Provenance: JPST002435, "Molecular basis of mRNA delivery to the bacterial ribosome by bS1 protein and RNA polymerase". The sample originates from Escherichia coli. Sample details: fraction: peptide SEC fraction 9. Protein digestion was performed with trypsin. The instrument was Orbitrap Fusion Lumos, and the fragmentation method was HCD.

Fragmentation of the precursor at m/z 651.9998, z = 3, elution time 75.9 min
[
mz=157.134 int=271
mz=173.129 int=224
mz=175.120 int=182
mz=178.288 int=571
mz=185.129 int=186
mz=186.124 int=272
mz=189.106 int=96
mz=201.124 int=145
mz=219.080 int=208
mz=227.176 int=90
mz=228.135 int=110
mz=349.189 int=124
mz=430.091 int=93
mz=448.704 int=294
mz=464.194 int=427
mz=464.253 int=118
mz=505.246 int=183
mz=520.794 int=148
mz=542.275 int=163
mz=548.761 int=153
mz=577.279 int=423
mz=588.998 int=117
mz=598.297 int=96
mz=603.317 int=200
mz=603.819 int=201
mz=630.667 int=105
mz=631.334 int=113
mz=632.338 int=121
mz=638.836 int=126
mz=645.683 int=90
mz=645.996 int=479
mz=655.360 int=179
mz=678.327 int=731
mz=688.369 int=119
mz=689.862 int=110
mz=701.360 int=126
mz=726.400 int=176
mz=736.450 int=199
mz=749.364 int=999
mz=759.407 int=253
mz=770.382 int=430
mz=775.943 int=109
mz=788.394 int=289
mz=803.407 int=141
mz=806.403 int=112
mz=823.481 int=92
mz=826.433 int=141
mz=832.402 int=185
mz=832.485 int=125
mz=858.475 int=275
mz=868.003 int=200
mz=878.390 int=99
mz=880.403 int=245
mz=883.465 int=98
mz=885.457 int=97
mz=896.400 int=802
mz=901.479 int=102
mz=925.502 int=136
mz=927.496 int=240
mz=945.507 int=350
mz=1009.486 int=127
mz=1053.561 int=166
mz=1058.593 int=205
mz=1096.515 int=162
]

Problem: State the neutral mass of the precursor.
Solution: 1952.978 Da, which is the difference m/z − 1.00728 multiplied by 3.

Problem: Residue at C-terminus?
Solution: Arginine (R).

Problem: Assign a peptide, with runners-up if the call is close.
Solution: GKYPLEAVSIM(ox)ATIC(cam)ER [firm, 99%]

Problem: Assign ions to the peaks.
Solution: 175.120 y1+ +R | 464.194 y3+ +C(cam)E | 577.279 y4+ +I | 678.327 y5+ +T | 749.364 y6+ +A | 896.400 y7+ +M(ox) | 448.704 y7++ | 1009.486 y8+ +I | 505.246 y8++ | 1096.515 y9+ +S | 548.761 y9++ | 598.297 y10++ +V | 803.407 y14++ | 186.124 b2+ +GK | 349.189 b3+ +Y | 688.369 b6+ +PLE | 759.407 b7+ +A | 858.475 b8+ +V | 945.507 b9+ +S | 1058.593 b10+ +I | 603.317 b11++ +M(ox) | 638.836 b12++ +A | 832.402 y7-CH4SO+ | 878.390 y7-H2O+ | 927.496 b9-H2O+ | 464.253 b9-H2O++ | 520.794 b10-H2O++ | 630.667 prec-CH4SO+++ | 645.996 prec-H2O+++ | 173.129 internal-SI-CO | 201.124 internal-SI | 219.080 internal-M(ox)A | 603.819 b11++ 13C

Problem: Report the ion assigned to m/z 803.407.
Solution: The peak at m/z 803.407 comes from y14++, that is, the last 14 residues (PLEAVSIMATICER), charge 2+.

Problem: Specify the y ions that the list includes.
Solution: y1, y3, y4, y5, y6, y7, y8, y9, y10 and y14.